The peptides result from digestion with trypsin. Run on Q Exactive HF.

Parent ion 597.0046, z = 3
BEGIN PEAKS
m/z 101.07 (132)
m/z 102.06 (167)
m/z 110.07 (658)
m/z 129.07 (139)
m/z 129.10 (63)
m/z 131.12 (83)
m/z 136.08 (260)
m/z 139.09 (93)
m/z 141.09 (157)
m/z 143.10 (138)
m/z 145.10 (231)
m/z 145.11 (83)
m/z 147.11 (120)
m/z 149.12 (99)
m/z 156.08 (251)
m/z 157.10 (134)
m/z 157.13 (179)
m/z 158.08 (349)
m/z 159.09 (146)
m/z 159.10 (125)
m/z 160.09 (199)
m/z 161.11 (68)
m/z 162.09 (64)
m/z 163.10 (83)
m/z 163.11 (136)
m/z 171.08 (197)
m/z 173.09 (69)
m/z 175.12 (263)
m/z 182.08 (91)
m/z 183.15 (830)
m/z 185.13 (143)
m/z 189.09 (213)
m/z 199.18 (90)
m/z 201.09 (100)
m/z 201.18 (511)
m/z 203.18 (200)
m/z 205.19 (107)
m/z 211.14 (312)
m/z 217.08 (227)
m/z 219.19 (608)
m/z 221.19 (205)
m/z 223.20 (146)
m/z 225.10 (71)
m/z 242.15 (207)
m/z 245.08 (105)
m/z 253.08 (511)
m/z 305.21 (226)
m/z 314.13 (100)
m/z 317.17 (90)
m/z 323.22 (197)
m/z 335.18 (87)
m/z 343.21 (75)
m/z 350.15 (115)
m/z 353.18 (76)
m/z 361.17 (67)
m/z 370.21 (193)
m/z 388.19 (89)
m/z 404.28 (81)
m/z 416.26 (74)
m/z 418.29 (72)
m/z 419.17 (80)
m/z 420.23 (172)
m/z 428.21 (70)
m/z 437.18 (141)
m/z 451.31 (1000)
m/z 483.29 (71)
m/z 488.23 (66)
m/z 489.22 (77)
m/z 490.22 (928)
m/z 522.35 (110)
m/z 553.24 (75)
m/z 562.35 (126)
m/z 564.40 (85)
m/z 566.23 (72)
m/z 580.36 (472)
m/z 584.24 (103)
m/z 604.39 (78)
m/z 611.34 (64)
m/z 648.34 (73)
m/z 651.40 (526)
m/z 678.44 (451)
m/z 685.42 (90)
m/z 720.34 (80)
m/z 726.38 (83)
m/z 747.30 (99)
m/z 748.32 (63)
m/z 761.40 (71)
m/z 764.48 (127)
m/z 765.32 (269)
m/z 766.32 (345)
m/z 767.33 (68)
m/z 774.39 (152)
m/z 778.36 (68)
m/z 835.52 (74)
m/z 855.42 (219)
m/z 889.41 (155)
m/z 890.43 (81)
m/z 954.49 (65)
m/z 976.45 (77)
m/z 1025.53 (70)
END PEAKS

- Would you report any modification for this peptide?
  Yes. Modification list: an iTRAQ 8-plex tag on K13.

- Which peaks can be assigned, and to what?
  451.31 (y1 +K[+304.2054]), 580.36 (y2 +E), 651.40 (y3 +A), 764.48 (y4 +L), 835.52 (y5 +A), 242.15 (b2 +LQ), 370.21 (b3 +Q), 483.29 (b4 +L), 611.34 (b5 +Q), 726.38 (b6 +D), 855.42 (b7 +E), 954.49 (b8 +V), 1025.53 (b9 +A), 562.35 (y2-H2O), 353.18 (b3-NH3), 101.07 (imm. Q), 102.06 (imm. E)

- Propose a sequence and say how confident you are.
  LQQLQDEVALAEK[+304.2054]
P(correct): 0.99

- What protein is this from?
  Putative zinc finger CCCH domain-containing protein 15-like (C7M84_017564, A0A3R7LU93), residues 316 to 328.

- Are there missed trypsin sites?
  The peptide contains none.

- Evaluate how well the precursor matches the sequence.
  The mass error is -0.9 ppm, as the calculated m/z is 597.0051.